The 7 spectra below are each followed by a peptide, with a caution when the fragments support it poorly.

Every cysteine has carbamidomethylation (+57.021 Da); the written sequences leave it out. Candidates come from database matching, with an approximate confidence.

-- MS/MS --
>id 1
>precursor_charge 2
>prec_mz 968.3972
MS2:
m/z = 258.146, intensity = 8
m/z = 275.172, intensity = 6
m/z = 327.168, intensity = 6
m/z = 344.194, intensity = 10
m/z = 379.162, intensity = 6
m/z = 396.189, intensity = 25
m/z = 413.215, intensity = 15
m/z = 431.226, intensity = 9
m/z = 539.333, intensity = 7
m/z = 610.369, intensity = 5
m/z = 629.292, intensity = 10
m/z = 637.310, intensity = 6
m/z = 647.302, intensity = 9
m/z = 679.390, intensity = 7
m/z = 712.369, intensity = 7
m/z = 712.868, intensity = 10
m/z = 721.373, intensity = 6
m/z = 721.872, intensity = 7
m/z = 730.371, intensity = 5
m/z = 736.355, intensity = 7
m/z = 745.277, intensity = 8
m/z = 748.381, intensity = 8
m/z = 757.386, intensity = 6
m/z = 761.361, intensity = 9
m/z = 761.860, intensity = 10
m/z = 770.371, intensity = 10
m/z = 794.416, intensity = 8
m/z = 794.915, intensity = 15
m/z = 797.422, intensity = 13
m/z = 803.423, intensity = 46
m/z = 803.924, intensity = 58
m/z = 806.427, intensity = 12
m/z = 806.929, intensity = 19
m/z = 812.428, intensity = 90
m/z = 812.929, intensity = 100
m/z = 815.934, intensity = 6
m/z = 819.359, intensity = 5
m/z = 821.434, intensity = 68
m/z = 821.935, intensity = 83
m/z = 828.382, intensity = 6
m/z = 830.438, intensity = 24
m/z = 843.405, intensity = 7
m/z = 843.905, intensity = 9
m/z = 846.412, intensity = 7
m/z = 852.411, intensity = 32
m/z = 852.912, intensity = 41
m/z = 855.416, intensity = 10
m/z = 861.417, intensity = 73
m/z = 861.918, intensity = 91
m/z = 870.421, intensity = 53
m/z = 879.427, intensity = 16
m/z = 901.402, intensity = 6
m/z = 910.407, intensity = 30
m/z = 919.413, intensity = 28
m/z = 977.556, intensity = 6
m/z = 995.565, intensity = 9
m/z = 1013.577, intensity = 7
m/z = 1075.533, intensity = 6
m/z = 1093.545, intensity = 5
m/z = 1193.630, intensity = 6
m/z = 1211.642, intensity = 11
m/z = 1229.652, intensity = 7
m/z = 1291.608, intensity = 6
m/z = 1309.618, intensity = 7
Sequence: no peptide assigned

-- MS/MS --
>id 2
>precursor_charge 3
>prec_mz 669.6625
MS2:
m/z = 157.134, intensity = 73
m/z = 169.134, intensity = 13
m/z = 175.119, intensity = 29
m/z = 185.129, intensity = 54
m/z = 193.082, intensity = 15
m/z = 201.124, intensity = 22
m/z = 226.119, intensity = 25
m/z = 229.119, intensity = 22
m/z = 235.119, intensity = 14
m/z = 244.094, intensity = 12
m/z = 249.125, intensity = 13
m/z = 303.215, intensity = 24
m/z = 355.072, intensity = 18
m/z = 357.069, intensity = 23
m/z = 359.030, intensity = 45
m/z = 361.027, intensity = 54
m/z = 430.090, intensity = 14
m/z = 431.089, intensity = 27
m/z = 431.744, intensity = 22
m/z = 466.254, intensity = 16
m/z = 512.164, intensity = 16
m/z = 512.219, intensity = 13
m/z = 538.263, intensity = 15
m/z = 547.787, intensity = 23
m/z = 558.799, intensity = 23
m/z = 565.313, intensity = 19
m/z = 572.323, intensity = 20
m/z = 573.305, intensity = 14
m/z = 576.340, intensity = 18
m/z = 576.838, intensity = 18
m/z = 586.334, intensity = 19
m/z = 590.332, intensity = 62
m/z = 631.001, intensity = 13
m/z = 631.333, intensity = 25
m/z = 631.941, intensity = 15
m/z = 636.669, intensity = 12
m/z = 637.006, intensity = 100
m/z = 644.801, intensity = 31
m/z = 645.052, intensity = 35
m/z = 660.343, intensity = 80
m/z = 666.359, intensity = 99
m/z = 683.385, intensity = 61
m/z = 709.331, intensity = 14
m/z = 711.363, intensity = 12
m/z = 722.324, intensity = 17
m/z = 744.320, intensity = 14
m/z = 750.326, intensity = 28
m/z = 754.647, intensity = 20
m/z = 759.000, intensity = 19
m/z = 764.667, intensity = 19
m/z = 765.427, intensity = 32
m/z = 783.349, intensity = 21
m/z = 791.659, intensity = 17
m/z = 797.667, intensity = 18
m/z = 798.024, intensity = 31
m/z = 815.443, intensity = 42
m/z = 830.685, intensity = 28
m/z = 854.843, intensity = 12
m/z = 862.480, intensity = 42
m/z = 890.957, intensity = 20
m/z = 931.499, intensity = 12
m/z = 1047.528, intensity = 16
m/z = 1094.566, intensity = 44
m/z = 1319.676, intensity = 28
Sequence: KFNSLPQYS[Phospho]PVTFDRK - 0.99
Modifications: phosphorylation on S9
Calculated mass: 2005.9663 Da
What each peak is: int SL (201.12); int PQ (226.12); int TF (249.13); y2 (303.22); y7²⁺ (431.74); y8-H3PO4²⁺ (466.25); y9-H3PO4²⁺ (547.79); y4 (565.31); b5-H2O (572.32); b5-NH3 (573.31); b5 (590.33); parent-H3PO4³⁺ (637.01); y11-H3PO4²⁺ (660.34); y5 (666.36); y11²⁺ (709.33); y6 (765.43); b7 (815.44); y7 (862.48); y15-H3PO4²⁺ (890.96); y8-H3PO4 (931.50); b9-H3PO4 (1047.53); y9-H3PO4 (1094.57); y11-H3PO4 (1319.68)

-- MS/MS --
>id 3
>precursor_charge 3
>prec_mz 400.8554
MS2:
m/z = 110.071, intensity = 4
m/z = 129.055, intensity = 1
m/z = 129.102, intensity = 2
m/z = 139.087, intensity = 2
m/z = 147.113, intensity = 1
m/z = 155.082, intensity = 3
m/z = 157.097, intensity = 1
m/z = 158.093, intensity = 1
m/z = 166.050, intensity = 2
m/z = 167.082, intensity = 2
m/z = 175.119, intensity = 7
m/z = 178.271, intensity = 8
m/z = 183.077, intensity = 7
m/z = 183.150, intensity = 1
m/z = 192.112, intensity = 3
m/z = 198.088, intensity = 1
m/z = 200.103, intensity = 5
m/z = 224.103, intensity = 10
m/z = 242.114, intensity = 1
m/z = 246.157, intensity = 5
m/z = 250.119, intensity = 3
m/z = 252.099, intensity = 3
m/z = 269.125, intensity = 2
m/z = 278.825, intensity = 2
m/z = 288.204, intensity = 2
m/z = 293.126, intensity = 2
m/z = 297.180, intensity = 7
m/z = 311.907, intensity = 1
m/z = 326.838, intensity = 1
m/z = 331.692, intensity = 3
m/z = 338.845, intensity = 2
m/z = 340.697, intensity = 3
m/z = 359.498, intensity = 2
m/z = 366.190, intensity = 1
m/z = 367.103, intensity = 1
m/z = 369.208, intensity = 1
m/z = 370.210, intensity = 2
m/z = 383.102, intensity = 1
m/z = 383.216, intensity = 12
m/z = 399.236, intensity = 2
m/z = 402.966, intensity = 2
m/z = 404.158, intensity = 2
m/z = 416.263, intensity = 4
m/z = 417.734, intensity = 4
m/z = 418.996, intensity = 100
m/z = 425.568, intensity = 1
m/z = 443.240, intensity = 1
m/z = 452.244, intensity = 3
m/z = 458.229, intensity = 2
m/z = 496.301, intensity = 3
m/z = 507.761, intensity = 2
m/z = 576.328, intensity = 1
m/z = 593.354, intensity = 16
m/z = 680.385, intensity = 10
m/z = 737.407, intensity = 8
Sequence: AQS[Phospho]PGSPLHAR - 0.99
Modifications: phosphorylation on S3
Calculated mass: 1199.5448 Da
What each peak is: imm. H (110.07); y1-NH3 (158.09); y1 (175.12); b2-NH3 (183.08); y3²⁺ (192.11); b2 (200.10); int PGS-H2O (224.10); int PGS (242.11); y2 (246.16); b3-H3PO4 (269.13); y8³⁺ (278.83); y5²⁺ (297.18); y6-H2O²⁺ (331.69); y6²⁺ (340.70); b3 (367.10); y7²⁺ (369.21); y3 (383.22); y8²⁺ (417.73); y9-H3PO4²⁺ (452.24); y4 (496.30); y5-NH3 (576.33); y5 (593.35); y6 (680.39); y7 (737.41)

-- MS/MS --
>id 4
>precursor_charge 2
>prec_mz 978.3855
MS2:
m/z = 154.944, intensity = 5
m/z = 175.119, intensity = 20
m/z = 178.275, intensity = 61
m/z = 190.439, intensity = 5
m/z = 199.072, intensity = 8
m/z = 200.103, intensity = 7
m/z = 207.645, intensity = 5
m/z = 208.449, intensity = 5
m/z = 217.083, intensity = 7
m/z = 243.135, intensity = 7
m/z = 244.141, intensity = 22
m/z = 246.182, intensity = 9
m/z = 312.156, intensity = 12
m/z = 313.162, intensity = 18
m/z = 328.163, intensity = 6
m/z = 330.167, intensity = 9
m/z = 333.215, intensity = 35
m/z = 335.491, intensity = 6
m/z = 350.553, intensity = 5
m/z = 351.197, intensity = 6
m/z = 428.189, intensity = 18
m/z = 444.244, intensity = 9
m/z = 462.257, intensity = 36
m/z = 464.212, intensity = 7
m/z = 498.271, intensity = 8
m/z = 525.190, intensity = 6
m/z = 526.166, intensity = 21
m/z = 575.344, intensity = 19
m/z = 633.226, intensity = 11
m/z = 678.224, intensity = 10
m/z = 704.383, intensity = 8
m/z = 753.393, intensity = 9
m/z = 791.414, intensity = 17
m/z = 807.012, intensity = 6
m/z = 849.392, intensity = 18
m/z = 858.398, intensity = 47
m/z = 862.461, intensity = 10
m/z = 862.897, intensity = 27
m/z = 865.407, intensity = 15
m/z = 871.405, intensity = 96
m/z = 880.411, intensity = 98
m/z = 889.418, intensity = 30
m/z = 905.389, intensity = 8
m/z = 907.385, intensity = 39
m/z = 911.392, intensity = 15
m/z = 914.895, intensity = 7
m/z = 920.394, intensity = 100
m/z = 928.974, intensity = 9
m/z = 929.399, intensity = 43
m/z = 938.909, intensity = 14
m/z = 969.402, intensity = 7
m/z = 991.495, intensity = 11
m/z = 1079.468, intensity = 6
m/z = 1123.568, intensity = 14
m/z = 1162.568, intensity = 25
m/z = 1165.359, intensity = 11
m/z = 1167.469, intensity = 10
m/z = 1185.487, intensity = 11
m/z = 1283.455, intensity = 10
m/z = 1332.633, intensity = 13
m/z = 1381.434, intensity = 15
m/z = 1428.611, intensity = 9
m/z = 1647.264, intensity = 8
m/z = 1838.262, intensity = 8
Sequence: RSS[Phospho]DTS[Phospho]GNEASEIESVK - 0.55; else RSS[Phospho]DT[Phospho]SGNEASEIESVK - 0.20; else RS[Phospho]SDTS[Phospho]GNEASEIESVK - 0.15; else RS[Phospho]SDT[Phospho]SGNEASEIESVK - 0.05
These differ only in where the modification sits.
What each peak is (first sequence): b2 (244.14); y2 (246.18); int SEI-H2O (312.16); b3-H3PO4 (313.16); int SEI (330.17); y3 (333.22); b4-H3PO4 (428.19); y4-H2O (444.24); y4 (462.26); b4 (526.17); y5 (575.34); y6 (704.38); y7 (791.41); y8 (862.46); parent-H3PO4²⁺ (929.40); y9 (991.50); y11 (1162.57); b10 (1165.36); b12-H3PO4 (1283.46); y13-H3PO4 (1332.63); b12 (1381.43)

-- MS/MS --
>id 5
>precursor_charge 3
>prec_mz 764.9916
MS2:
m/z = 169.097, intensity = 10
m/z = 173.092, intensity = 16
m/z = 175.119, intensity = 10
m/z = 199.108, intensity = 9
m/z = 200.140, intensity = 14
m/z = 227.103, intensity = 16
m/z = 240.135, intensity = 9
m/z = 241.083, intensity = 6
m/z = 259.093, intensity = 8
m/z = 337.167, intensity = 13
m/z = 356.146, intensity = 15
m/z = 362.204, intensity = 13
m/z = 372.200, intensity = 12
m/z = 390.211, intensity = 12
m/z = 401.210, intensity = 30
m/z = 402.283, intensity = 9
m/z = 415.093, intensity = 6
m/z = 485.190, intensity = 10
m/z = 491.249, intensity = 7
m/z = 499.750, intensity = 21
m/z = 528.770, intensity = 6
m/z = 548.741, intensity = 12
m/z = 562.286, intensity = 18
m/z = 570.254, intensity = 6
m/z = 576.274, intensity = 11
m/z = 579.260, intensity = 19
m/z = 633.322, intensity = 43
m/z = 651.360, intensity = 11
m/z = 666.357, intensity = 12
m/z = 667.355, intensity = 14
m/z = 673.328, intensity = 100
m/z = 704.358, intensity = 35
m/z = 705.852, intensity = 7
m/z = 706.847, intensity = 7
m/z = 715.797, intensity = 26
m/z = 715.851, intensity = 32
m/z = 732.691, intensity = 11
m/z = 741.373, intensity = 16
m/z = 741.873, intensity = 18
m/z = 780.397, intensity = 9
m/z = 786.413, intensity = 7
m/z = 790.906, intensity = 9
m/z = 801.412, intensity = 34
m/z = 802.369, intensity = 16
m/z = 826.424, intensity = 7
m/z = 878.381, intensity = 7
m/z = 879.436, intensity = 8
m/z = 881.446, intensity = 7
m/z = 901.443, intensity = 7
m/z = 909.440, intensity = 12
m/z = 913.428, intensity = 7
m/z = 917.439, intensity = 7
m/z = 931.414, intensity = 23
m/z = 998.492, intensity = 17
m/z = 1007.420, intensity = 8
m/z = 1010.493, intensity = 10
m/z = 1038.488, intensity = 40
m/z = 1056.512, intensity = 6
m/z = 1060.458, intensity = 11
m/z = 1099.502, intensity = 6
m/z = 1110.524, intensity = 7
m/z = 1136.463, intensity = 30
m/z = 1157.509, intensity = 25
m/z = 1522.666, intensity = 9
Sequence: SQRPS[Phospho]LEEEPEEEPGEGGTR - 0.85; else S[Phospho]QRPSLEEEPEEEPGEGGTR - 0.10
These differ only in where the modification sits.
Modifications: phosphorylation on S5
Calculated mass: 2291.9543 Da
What each peak is (first sequence): y1 (175.12); int EP-CO (199.11); int EP (227.10); int EE-H2O (241.08); int EE (259.09); y7²⁺ (337.17); int EEP (356.15); b3 (372.20); y4 (390.21); int EEEP (485.19); y11-H2O²⁺ (570.25); y6 (576.27); y11²⁺ (579.26); b6-H3PO4 (651.36); y7 (673.33); b7-H3PO4 (780.40); y8 (802.37); b7 (878.38); b8-H3PO4 (909.44); y9 (931.41); b8 (1007.42); b9-H3PO4 (1038.49); y10 (1060.46); b9 (1136.46); y11 (1157.51); b13-H3PO4 (1522.67)

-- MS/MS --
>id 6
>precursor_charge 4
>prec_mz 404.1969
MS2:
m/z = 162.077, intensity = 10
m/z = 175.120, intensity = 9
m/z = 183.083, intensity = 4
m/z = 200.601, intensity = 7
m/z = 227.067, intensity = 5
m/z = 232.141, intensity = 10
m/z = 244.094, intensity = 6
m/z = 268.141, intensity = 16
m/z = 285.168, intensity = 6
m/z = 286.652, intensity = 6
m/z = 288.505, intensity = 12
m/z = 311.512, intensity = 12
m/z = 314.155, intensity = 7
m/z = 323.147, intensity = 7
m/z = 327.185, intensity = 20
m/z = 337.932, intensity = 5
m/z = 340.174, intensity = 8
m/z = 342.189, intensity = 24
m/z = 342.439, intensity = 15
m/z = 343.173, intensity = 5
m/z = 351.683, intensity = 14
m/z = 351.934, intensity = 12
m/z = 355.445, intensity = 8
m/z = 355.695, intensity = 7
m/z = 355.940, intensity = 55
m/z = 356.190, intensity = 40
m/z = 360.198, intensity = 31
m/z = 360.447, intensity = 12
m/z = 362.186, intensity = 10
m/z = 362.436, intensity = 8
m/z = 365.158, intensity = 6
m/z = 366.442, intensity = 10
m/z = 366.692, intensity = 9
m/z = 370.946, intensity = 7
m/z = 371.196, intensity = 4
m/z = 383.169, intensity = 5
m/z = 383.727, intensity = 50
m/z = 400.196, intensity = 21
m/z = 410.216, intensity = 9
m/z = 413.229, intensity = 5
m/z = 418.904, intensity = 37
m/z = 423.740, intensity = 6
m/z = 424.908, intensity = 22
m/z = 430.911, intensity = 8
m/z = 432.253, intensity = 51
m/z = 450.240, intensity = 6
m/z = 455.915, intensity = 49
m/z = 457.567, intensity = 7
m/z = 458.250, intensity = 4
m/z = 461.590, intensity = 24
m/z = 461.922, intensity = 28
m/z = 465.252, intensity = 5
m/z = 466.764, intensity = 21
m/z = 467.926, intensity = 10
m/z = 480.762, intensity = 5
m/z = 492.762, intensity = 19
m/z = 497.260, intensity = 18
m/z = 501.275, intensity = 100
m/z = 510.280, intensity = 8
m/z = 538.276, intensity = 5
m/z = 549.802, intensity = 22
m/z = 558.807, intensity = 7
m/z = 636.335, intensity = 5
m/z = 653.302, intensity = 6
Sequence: DQRPSS[Phospho]PIRHQGR - 0.95
Modifications: phosphorylation on S6
Calculated mass: 1612.7584 Da
What each peak is: y1 (175.12); b3²⁺ (200.60); b2-NH3 (227.07); y2 (232.14); b2 (244.09); y7³⁺ (288.51); int HQG (323.15); y5²⁺ (327.19); y3-H2O (342.19); y3-NH3 (343.17); y3 (360.20); b3-NH3 (383.17); y6²⁺ (383.73); b3 (400.20); y7-NH3²⁺ (423.74); y7²⁺ (432.25); y11³⁺ (457.57); y8-H3PO4²⁺ (466.76); b9-H3PO4²⁺ (510.28); y10-H3PO4²⁺ (558.81); y5-NH3 (636.34); b6-H3PO4 (653.30)

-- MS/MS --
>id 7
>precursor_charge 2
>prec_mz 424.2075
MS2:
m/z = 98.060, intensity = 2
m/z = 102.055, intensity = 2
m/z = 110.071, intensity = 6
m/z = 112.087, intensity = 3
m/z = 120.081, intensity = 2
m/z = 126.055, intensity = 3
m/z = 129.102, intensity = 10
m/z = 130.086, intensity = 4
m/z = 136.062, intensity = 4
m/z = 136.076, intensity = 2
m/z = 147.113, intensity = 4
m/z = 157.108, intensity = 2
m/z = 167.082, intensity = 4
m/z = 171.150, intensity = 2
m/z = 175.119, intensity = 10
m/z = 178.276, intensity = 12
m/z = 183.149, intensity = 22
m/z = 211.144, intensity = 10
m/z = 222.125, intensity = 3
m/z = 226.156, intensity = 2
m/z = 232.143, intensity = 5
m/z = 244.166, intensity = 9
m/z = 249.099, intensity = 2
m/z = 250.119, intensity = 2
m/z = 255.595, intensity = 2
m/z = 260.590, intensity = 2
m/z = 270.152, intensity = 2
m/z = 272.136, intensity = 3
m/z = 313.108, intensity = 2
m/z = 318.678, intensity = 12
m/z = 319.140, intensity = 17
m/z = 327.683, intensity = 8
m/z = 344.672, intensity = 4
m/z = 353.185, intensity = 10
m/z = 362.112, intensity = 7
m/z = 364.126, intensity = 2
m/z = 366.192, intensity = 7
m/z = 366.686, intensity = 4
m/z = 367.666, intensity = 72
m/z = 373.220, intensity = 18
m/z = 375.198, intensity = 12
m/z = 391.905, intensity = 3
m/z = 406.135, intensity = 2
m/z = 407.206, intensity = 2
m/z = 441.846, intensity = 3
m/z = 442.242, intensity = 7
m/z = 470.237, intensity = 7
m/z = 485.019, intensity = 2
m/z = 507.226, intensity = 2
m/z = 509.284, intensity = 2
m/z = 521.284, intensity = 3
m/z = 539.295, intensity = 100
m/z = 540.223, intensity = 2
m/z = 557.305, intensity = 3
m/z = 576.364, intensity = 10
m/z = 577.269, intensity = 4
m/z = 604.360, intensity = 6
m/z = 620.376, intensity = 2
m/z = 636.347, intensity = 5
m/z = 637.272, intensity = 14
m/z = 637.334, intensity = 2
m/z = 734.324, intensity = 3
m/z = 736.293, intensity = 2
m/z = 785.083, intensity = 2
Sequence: IPPS[Phospho]TPR - 0.95
Modifications: phosphorylation on S4
Calculated mass: 846.4001 Da
What each peak is: imm. R-NH3 (112.09); y1-H2O (157.11); y1 (175.12); a2 (183.15); b2 (211.14); y5-H3PO4²⁺ (270.15); y6-H3PO4²⁺ (318.68); y5²⁺ (319.14); int PPS[Phospho] (362.11); y6²⁺ (367.67); y3 (373.22); y4-H3PO4 (442.24); y5-H3PO4 (539.30); y4 (540.22); y6-H3PO4 (636.35); y5 (637.27); y6 (734.32)

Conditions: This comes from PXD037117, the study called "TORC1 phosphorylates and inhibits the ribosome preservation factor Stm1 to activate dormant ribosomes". Species listed for the study: Saccharomyces cerevisiae and Homo sapiens. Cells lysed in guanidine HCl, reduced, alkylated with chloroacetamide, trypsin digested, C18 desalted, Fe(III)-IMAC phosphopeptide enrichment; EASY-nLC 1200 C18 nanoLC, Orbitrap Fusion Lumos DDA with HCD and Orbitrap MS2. MS/MS acquired on Orbitrap Fusion Lumos.